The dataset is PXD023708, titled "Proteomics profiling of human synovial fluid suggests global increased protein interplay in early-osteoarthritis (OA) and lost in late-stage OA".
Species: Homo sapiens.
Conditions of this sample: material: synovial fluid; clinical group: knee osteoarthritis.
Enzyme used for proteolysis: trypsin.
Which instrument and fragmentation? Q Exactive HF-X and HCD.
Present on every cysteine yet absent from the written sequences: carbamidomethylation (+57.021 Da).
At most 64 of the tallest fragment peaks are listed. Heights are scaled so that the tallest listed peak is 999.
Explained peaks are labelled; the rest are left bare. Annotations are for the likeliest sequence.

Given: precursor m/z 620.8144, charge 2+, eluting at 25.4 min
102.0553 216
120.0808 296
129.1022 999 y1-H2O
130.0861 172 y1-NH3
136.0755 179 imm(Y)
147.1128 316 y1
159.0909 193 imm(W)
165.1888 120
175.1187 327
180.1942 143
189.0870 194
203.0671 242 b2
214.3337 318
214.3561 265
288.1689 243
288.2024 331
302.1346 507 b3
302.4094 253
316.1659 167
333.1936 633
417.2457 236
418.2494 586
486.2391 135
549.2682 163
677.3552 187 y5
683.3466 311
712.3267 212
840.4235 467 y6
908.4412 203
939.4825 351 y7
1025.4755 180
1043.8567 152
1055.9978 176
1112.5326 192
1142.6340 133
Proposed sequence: SDVVYTDWKK (confidence 0.70); KSDVVYTDWK (confidence 0.20)
Neutral mass: 1239.614 Da